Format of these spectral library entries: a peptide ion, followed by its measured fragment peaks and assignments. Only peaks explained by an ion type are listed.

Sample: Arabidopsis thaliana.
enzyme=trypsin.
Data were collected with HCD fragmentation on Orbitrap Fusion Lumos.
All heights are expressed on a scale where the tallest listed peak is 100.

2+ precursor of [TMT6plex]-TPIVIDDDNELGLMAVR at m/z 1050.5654
175.1189	29	y1
183.1492	22	int(PI-CO)
211.1441	25	int(PI)
230.1703	94	intact tag
303.2232	68	a1
310.2128	15	int(PIV)
331.2184	100	b1
345.2249	7	y3
513.3603	16	a3
541.3557	33	b3
612.4294	11	a4
640.4240	33	b4
646.3721	12	y6
753.5081	17	b5
759.4558	24	y7
868.5351	13	b6
1002.5406	60	y9
1042.0597	10	parent-NH3²⁺
1098.5884	8	b8
1117.5670	40	y10
1232.5942	36	y11
1347.6206	28	y12
1460.7041	29	y13
1559.7716	21	y14
1769.9082	43	y16
1770.9128	58	y16+i
How sure: 99%

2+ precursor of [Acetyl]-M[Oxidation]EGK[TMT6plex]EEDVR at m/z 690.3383
158.0928	3	y1-NH3
175.1193	15	y1
190.0536	3	b1
230.1707	7	intact tag
257.1615	5	y2-NH3
274.1881	100	y2
389.2153	3	y3
518.2590	3	y4
531.2950	5	y7²⁺
595.8162	3	y8²⁺
658.3400	68	parent-CH4SO²⁺
669.3792	4	b4-CH4SO
798.4212	5	b5-CH4SO
927.4638	5	b6-CH4SO
1042.4907	53	b7-CH4SO
1106.4890	6	b7
How sure: 99%

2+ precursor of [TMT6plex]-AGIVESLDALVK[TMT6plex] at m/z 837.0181
230.1703	87	intact tag
273.2121	14	a1
301.2074	31	b1
316.1506	5	int(VES)
358.2292	46	b2
376.2762	100	y1
443.3186	41	a3
471.3133	75	b3
475.3446	47	y2
542.3848	7	a4
570.3820	56	b4
588.4288	23	y3
659.4657	84	y4
671.4318	7	a5
699.4242	50	b5
758.4576	7	a6
774.4929	29	y5
786.4556	34	b6
828.0115	17	parent-H2O²⁺
881.5281	8	b7-H2O
887.5762	13	y6
899.5391	14	b7
974.6075	41	y7
1014.5663	99	b8
1085.6061	65	b9
1103.6490	31	y8
1170.6912	8	a10
1198.6865	53	b10
1202.7172	40	y9
1297.7552	29	b11
1372.8217	19	y11
How sure: 99%

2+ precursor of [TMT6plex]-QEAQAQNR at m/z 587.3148
112.0869	6	imm. R-NH3
158.0925	6	y1-NH3
175.1190	37	y1
230.1703	100	intact tag
272.1353	13	y2-NH3
330.2343	8	a1
358.2287	24	b1
459.2762	7	a2
487.2709	27	b2
488.2597	6	y4
558.3076	24	b3
578.3029	7	parent-H2O²⁺
578.7999	24	parent-NH3²⁺
658.3729	7	a4
686.3664	41	b4
687.3555	30	y6
757.4030	26	b5
816.3954	24	y7
885.4623	10	b6
How sure: 99%

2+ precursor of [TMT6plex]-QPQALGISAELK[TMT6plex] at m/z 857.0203
230.1705	77	intact tag
297.1559	16	int(PQA)
330.2346	45	a1
358.2296	100	b1
376.2768	46	y1
410.2427	8	int(PQAL)
489.3622	29	y2
583.3431	12	b3
618.4018	13	y3
654.3803	16	b4
689.4448	14	y4
767.4625	16	b5
776.4740	36	y5
824.4860	13	b6
848.0098	9	parent-H2O²⁺
848.5117	17	parent-NH3²⁺
889.5549	9	y6
946.5795	35	y7
1059.6616	16	y8
1130.7032	16	y9
1224.6920	12	b10
1355.8118	99	y11
How sure: 99%

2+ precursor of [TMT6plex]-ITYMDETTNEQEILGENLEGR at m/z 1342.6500
175.1189	13	y1
230.1703	100	intact tag
232.1403	26	y2
315.2599	53	a1
343.2549	51	b1
444.3027	39	b2
571.2864	11	y5-NH3
579.3729	18	a3
588.3109	30	y5
607.3672	32	b3
738.4088	19	b4
774.3752	25	y7
853.4348	68	b5
887.4598	29	y8
982.4752	28	b6
1000.5427	22	y9
1083.5205	14	b7
1129.5830	12	y10
1184.5687	9	b8
1257.6420	16	y11
1334.1423	20	parent-NH3²⁺
1427.6636	10	b10
1500.7264	14	y13
1601.7808	14	y14
1702.8302	15	y15
1831.8796	16	y16
How sure: 99%